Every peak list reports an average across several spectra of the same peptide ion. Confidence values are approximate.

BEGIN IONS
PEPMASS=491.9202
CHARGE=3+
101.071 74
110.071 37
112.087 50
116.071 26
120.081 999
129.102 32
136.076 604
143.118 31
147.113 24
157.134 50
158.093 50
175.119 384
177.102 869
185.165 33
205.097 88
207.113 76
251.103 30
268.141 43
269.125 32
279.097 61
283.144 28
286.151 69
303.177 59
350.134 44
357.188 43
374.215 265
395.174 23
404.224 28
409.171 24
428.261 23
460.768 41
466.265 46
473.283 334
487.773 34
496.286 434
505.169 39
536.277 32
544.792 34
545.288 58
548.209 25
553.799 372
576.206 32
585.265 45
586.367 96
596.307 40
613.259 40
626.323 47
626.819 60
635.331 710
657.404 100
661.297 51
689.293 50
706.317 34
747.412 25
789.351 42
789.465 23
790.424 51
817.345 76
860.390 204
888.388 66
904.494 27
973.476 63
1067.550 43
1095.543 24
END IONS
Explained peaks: y1 +R 175.119; y2 +Q 303.177; y3 +A 374.215; y4 +V 473.283; y5 +L 586.367; y6 +A 657.404; y10^2 553.799; y11^2 +Y 635.331; b2 +GF 205.097; b4 +YD(na) 505.169; b5 +A 576.206; b6 +I 689.293; b7 +Q 817.345; b8 +A 888.388; y1-17 158.093; y2-17 286.151; y3-17 357.188; y10-18^2 544.792; y10-17^2 545.288; y11-18^2 626.323; y11-17^2 626.819; a2 177.102; a5 548.209; a6 661.297; a7 789.351; a8 860.390; immonium Q 101.071; immonium R-17 112.087; immonium F 120.081; immonium Y 136.076
Plausible peptides:
1. GFYDAIQALVAQR with a sodium ion in place of a proton (+21.982 Da) (unlocalised) | confident, 99%
From protein: Phosphoribosylformylglycinamidine synthase (purL, P15254); Protein positions: 865-877

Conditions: The sample was obtained from Escherichia coli. Peptide fragmentation: HCD.